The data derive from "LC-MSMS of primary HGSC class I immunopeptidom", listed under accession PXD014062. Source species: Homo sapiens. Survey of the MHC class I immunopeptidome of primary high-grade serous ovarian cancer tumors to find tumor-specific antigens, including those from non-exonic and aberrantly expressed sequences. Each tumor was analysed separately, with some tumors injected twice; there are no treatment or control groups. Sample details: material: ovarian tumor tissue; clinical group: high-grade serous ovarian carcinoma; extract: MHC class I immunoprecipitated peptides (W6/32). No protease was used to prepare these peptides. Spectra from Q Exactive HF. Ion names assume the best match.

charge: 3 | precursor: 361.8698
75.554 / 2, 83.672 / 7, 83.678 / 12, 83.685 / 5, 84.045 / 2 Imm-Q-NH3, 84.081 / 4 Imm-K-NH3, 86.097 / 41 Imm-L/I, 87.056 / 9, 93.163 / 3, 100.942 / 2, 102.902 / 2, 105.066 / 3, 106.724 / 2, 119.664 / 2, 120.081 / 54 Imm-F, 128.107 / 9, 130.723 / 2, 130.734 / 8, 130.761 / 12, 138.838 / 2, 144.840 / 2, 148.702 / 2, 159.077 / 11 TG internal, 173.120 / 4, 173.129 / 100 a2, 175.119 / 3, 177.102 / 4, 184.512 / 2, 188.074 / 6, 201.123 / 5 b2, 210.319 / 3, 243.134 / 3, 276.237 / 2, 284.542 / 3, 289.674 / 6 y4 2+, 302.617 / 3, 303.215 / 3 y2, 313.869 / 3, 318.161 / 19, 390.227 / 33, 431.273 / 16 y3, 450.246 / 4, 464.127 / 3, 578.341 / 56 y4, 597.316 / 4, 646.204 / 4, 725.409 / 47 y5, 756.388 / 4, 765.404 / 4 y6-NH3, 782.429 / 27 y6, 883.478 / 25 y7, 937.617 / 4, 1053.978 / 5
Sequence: SITGFFQRK
Est. probability: 0.99
Elemental formula: C50H78N14O13
Intensity explained: 66%
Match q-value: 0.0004
Protein's organism: Homo sapiens
Order not shown by the fragments: S1-I2, R8-K9